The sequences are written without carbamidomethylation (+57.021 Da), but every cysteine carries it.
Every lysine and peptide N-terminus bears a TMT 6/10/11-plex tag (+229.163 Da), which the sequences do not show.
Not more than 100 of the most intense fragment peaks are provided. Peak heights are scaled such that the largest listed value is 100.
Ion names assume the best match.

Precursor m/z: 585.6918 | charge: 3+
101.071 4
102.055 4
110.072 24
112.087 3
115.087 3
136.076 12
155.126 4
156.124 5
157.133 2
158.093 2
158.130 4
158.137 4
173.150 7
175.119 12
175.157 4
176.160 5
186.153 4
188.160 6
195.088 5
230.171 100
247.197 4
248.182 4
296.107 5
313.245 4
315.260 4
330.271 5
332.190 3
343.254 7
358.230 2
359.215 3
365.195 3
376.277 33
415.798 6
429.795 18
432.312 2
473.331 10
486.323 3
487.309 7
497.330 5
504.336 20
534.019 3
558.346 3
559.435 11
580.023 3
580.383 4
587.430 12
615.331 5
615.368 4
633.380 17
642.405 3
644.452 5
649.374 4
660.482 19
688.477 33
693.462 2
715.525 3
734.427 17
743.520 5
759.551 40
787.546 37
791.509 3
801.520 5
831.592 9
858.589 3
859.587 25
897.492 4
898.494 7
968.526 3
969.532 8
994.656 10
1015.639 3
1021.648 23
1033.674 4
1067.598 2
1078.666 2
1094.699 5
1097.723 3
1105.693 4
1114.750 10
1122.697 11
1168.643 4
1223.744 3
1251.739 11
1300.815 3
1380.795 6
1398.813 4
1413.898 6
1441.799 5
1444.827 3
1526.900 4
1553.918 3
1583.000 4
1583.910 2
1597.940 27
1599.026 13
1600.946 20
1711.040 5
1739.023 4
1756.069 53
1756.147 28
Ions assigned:
101.071	immonium Q
102.055	immonium E
230.171	cleaved tag
376.277	y1
486.323	y2-H2O
487.309	y2-NH3
504.336	y2
559.435	a1
580.023	precursor-NH3+++
587.430	b1
615.368	y3-H2O
633.380	y3
734.427	y4
759.551	a3
787.546	b3
968.526	y6
1021.648	b5
1094.699	a6
1122.697	b6
1168.643	y8
1223.744	a7
1251.739	b7
Best candidate: KSLSFTEQK
Confidence: 70%
Could also be: anything else (30%)

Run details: Species of origin: Homo sapiens. Sample conditions: strain: iPSC line with NKX2-1 GFP and SFTPC tdTomato reporters; material: iPSC-derived alveolar epithelial type 2 cells; genotype: doxycycline-inducible KRAS G12D in AAVS1; extract: whole proteome; tmt mix: doxycycline vs vehicle. Protease: trypsin. Data acquired on Q Exactive HF-X. Note that fragments of known charge are reported as if singly charged.